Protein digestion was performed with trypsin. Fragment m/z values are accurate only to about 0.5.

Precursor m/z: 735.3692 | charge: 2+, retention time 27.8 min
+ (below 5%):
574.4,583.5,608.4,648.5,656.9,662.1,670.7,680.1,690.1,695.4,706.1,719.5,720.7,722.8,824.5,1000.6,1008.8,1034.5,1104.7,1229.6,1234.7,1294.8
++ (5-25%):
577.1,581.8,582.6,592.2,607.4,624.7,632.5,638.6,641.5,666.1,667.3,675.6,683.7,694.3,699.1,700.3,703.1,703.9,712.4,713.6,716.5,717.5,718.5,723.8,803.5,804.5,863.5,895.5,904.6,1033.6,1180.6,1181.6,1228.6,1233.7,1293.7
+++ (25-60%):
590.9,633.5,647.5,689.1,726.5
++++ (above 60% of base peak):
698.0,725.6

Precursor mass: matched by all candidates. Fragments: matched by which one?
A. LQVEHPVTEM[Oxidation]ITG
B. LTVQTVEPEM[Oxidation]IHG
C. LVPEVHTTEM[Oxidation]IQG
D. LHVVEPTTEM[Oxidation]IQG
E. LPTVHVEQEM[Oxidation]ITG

Chosen: A (LQVEHPVTEM[Oxidation]ITG).

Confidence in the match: 99%
Peaks accounted for: 590.9 b10++ | 607.4 b5 | 608.4 b5 isotope | 647.5 b11++ | 689.1 b12-H2O++ | 698.0 b12++ | 803.5 b7 | 804.5 b7 isotope | 863.5 y8 | 904.6 b8 | 1000.6 y9 | 1033.6 b9 | 1034.5 b9 isotope | 1180.6 b10 | 1181.6 b10 isotope | 1228.6 y11 | 1229.6 y11 isotope | 1293.7 b11 | 1294.8 b11 isotope